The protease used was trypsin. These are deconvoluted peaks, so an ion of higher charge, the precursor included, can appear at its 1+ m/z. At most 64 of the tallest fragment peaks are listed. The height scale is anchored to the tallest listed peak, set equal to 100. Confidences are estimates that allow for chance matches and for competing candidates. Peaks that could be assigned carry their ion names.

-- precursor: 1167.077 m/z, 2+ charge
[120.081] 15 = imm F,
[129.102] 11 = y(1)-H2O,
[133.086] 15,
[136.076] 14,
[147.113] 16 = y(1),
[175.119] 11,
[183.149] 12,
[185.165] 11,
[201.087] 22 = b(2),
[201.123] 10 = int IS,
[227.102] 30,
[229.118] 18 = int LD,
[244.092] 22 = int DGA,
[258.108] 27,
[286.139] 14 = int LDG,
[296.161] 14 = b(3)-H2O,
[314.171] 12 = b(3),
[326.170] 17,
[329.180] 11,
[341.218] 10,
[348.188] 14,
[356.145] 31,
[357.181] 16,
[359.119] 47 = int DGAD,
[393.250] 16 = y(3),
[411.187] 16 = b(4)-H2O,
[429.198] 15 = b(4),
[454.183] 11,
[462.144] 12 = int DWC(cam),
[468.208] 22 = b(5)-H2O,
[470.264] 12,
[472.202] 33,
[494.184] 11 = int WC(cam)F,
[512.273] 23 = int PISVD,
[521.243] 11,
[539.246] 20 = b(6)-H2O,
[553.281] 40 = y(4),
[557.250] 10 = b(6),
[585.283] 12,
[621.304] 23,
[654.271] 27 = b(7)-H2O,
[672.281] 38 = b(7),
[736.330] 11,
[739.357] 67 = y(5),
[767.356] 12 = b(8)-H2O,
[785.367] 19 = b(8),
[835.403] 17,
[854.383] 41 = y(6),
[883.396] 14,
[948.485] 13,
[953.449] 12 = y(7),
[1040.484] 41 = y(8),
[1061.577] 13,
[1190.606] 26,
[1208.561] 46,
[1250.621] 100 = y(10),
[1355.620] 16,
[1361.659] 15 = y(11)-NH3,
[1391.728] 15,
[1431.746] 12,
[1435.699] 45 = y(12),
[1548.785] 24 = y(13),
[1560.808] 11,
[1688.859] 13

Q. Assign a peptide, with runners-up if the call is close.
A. EALDGADILGQPISVDWC(cam)FVK, very strong, 99%

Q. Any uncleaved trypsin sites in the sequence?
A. No missed sites.

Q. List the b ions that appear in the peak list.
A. b2, b3, b4, b6, b7 and b8.

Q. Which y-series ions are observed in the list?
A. y1, y3, y4, y5, y6, y7, y8, y10, y12 and y13.